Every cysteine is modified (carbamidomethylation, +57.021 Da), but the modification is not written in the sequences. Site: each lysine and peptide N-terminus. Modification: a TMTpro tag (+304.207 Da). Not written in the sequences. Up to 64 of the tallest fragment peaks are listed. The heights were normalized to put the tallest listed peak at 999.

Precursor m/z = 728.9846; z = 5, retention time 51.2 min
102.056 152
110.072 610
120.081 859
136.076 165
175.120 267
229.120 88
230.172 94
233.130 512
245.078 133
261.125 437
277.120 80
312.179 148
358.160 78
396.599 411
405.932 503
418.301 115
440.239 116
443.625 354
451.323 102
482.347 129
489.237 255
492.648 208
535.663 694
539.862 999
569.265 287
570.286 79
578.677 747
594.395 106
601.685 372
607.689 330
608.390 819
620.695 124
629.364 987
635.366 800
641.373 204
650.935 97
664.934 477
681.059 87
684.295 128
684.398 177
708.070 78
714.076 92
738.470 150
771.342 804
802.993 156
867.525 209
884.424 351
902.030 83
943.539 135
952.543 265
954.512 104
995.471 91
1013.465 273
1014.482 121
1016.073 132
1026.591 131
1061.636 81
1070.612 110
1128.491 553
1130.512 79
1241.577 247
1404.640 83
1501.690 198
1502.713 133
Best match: LIKDHLFEESTFAPYIDELSDEQHR
Reliability: very strong, 99%
Modified residues: only the fixed ones; Formula: C152[13C]14H252N36[15N]4O51; Calculated monoisotopic mass: 3639.8706 Da; Precursor mass error: +4.4 ppm; Intensity explained: 73%; Bond coverage: 20 of 24; Source protein: Reticulon-1 (Rtn1, Q8K0T0); Protein's organism: Mus musculus; Precursor neutral mass: 3639.887 Da
Identified fragments: 102.056: immonium E, 110.072: immonium H, 120.081: immonium F, 136.076: immonium Y, 175.120: y1, 229.120: int(ID), 233.130: int(PY-CO), 245.078: int(DE), 261.125: int(PY), 277.120: int(FE), 312.179: y2, 358.160: int(IDE), 405.932: b5^3, 418.301: b1, 440.239: y3, 443.625: b6^3, 482.347: b3^2, 489.237: int(PYID), 492.648: b7^3, 535.663: b8^3, 539.862: b4^2, 578.677: b9^3, 607.689: b10^3, 608.390: b5^2, 641.373: b11^3, 664.934: b6^2, 714.076: b13^3, 738.470: b7^2, 771.342: y6, 802.993: b8^2, 867.525: b9^2, 884.424: y7, 902.030: b10-H2O^2, 952.543: b11-H2O^2, 995.471: y8-H2O, 1013.465: y8, 1070.612: b13^2, 1128.491: y9, 1241.577: y10, 1404.640: y11, 1501.690: y12

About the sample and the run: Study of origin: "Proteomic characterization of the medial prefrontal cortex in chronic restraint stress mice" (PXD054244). Species of origin: Mus musculus. The digest was prepared with trypsin. The mass spectrometer used for acquisition was Orbitrap Fusion Lumos.